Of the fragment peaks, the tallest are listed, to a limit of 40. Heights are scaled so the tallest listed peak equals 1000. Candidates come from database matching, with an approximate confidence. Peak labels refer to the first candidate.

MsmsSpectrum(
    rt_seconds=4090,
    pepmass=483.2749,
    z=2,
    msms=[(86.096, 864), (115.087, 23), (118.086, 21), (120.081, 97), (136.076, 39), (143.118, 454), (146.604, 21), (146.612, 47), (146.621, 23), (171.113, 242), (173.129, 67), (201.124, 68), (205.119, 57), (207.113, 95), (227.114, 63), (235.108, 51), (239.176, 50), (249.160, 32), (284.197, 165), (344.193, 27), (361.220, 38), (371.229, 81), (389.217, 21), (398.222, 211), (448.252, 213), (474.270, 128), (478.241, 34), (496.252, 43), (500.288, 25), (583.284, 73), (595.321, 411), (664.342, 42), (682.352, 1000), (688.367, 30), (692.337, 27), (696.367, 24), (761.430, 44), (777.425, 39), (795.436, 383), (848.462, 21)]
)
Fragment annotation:
682.352  y6
86.096  immonium L/I
143.118  a2
595.321  y5
795.436  y7
171.113  b2
448.252  y4
398.222  y7(2+)
284.197  b3
474.270  prec-18(2+)
120.081  immonium F
207.113  int SF-28
371.229  b4
201.124  int LS
173.129  int LS-28
205.119  y2
235.108  int SF
761.430  b7
664.342  y6-18
777.425  y7-18
361.220  y3
478.241  int SFSR
344.193  y3-17
500.288  b5-18
118.086  y1
389.217  y7-18(2+)
848.462  b8
Best match: GLLSFSRSV
Estimated probability: 0.99
Other candidates: n/a
Elemental formula: C43H72N12O13 | Matched intensity: 91% | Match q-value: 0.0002 | Source protein: Alpha-1,2-mannosyltransferase ALG9 (ALG9, Q9H6U8) | Precursor neutral mass: 964.535 Da | Order taken from the database: G1-L2

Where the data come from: The sample comes from Homo sapiens. Sample details: run type: fraction series; strain: SK-N-MC expressing HLA-A*02:01; material: cells; health: Ewing sarcoma; treatment: interferon gamma; dose: 100 IU/mL; time: 24 h; extract: HLA class I peptides (bb7.2 immunoprecipitation); fraction: 4. Sample preparation did not include digestion with a protease. Setup: Orbitrap Fusion, HCD.